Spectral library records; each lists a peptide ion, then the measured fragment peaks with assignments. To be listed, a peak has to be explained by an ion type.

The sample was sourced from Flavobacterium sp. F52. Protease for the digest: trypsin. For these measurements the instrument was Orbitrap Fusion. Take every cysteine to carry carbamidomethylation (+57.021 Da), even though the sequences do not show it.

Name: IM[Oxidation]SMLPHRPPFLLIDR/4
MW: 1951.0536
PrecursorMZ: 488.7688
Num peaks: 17
290.144 4 y2
330.149 3 b3-H2O
366.114 7 M[Oxidation]SM internal
403.229 15 y3
454.263 3 y11^3
516.311 20 y4
563.834 6 y9^2
629.394 11 y5
632.366 29 y10^2
680.891 100 y11^2
732.391 5 PHRPPF internal
737.434 19 y12^2
802.951 3 y13^2
803.454 6 y13^2 iso1
837.462 3 y14-H2O^2
846.468 3 y14^2
970.571 11 y8
P(correct): 90%
Other candidates: IMSM[Oxidation]LPHRPPFLLIDR (5%)

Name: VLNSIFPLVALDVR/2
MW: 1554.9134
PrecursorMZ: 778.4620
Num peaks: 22
274.189 9 y2
297.157 7 LNS-H2O internal
315.166 8 LNS internal
327.202 10 b3
389.212 4 y3
396.223 20 b4-H2O
414.233 21 b4
499.321 8 a5
509.307 24 b5-H2O
515.303 5 y9^2
515.809 6 y9^2 iso1
527.319 10 b5
573.333 10 y5
646.392 4 a6
657.355 6 b6-NH3
672.399 16 y6
674.387 7 b6
785.484 6 y7
882.538 100 y8
1029.607 65 y9
1142.694 4 y10
1229.727 5 y11
P(correct): 99%